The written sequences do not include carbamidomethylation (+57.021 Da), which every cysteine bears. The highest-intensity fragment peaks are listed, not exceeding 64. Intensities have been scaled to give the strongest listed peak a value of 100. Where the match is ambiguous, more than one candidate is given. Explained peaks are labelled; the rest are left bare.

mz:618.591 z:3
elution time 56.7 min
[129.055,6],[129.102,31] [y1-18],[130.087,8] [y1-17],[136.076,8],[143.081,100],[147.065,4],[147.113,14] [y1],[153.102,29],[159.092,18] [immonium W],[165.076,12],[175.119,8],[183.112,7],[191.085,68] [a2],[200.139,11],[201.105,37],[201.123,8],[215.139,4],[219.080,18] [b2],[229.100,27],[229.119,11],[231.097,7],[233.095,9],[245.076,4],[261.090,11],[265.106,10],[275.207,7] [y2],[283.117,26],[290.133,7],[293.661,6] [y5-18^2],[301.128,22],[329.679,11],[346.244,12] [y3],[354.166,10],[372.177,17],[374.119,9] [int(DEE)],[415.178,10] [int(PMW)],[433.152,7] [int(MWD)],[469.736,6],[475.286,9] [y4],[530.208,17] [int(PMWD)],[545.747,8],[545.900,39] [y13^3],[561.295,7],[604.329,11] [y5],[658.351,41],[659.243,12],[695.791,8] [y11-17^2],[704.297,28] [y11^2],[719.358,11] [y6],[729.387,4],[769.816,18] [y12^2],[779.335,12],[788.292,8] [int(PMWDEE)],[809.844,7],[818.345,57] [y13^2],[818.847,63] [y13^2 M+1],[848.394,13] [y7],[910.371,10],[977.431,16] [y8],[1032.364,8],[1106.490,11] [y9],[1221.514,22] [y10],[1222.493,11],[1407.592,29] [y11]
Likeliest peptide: SMPMWDEEEDEEAKK
Certainty: very high
Other contenders: none in contention
Chemical formula: C77H116N18O31S2
Calculated mass: 1852.7495 Da
Share of listed intensity explained: 52%
Backbone bonds with an ion: 13 of 14
Protein match: Filamin-A (FLNA, P21333)
Organism: Homo sapiens

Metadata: Source organism: Homo sapiens. Experimental condition: material: peripheral blood mononuclear cell nuclear extract; treatment: none (nuclear proteome); extract: nuclear extract, FASP digest; method: label-free, SAX fractionation; fraction: SAX pH 3. MS2 fragmentation method: HCD.